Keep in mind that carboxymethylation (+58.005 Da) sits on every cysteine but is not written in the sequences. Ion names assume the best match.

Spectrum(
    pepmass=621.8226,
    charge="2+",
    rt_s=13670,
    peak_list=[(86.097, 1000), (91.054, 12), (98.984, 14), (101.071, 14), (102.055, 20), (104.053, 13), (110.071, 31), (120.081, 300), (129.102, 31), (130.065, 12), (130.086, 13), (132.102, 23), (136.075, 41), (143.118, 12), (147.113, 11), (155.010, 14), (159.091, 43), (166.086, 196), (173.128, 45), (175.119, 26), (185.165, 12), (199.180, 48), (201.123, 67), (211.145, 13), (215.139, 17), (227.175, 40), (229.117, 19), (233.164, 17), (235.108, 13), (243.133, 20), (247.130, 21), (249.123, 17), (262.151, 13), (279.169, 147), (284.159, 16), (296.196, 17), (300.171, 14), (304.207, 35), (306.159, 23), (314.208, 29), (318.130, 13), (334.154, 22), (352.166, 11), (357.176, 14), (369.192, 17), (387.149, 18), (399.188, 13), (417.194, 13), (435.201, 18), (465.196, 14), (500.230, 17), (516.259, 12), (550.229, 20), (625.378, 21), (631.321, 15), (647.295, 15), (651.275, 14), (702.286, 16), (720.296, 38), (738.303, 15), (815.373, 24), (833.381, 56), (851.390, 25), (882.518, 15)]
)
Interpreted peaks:
y1 +F: 166.09
y2 +L: 279.17
b2 +WF: 334.15
b3 +T: 435.20
b4 +D: 550.23
b5 +T: 651.28
b6 +S: 738.30
b7 +I: 851.39
b3-H2O: 417.19
b6-H2O: 720.30
b7-H2O: 833.38
a2: 306.16
SI-CO internal: 173.13
II-CO internal: 199.18
SI internal: 201.12
II internal: 227.18
FT internal: 249.12
SII-H2O internal: 296.20
SII internal: 314.21
TDT internal: 318.13
FTDT internal: 465.20
immonium L/I: 86.10
immonium F: 120.08
immonium W: 159.09
Putative peptide: WFTDTSIILF
Probability correct: 0.99
Molecular formula: C62H87N11O16
Share of listed intensity explained: 76%
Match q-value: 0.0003
Neutral mass: 1241.631 Da

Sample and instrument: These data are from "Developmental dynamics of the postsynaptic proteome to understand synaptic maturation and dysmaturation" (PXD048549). The study covers Callithrix jacchus and Mus musculus. Recorded for this sample: health: normal; time: adult; extract: postsynaptic density fraction. The protease used was trypsin. Spectra were recorded on Q Exactive HF-X using HCD fragmentation.